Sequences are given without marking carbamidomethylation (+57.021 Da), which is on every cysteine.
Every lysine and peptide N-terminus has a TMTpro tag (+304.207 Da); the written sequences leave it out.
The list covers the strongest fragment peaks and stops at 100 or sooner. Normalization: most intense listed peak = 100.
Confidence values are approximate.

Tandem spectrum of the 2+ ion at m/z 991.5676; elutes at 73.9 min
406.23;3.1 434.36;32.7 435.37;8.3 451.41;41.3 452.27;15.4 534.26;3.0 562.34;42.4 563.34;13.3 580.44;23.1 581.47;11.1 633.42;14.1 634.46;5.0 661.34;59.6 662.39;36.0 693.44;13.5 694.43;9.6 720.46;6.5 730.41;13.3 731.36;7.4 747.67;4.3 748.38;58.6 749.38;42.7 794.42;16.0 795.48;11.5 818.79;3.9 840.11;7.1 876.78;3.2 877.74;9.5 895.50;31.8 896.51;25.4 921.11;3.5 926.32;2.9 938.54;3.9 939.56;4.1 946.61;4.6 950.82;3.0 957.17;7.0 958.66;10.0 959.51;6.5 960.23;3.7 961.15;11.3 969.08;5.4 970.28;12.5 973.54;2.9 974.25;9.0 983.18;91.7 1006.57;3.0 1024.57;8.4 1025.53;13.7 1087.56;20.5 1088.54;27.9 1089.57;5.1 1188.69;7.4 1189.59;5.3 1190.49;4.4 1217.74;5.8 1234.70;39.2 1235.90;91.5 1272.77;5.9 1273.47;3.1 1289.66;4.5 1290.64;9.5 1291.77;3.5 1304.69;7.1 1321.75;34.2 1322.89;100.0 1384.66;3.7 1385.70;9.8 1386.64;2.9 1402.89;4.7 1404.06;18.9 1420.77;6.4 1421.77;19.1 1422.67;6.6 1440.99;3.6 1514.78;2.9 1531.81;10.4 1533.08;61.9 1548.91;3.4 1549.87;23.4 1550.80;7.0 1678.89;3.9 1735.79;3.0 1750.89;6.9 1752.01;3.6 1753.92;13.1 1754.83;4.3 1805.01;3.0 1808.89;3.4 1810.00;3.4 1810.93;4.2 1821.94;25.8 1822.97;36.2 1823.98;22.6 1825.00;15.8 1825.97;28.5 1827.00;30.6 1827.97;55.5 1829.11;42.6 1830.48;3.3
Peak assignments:
451.41,y1
580.44,y2
693.44,y3
794.42,y4
895.50,y5
1024.57,y6
1234.70,y8
1321.75,y9
1420.77,y10
1548.91,y11
434.36,b1
562.34,b2
661.34,b3
748.38,b4
958.66,b6
1087.56,b7
1188.69,b8
1289.66,b9
1531.81,b11
1006.57,y6-18
1217.74,y8-17
1304.69,y9-17
730.41,b4-18
1272.77,b9-17
1385.70,b10-17
1514.78,b11-17
406.23,a1
534.26,a2
633.42,a3
720.46,a4
435.37,b1 M+1
452.27,y1 M+1
581.47,y2 M+1
959.51,b6 M+1
1189.59,b8 M+1
1386.64,b10-17 M+1
Putative peptide: EQVSPLETTLEK (high)
Formula: C75[13C]14H150N16[15N]4O29
Error: -1.1 ppm
Explained intensity: 36%
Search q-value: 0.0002
Source protein: DNA repair protein RAD50 (RAD50, Q92878)
Location: 910-921
Protein's organism: Homo sapiens
Measured neutral mass: 1981.121 Da
Order taken from the database: P5-L6

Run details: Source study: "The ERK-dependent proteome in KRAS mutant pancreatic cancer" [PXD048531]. Organism: Homo sapiens. The study maps ERK-dependent protein and phosphosite changes in KRAS mutant pancreatic cancer cell lines treated with the selective ERK1/2 inhibitor SCH772984 or DMSO for 1 and 24 h. Each cell line forms one TMTpro 16-plex set (quadruplicates per condition and time), fractionated by high-pH reversed phase and analysed for global proteome and Fe-NTA/TiO2-enriched phosphoproteome. Sample details: material: cultured cells; health: pancreatic ductal adenocarcinoma (KRAS mutant); extract: total peptides (global proteome); multiplexed conditions: SCH772984 1 uM vs vehicle (DMSO), 1 h and 24 h; fraction: 16. Digested with trypsin. Instrument: Orbitrap Fusion Lumos; fragmentation: CID. Fragment masses are of low resolution, good to about 0.5 m/z.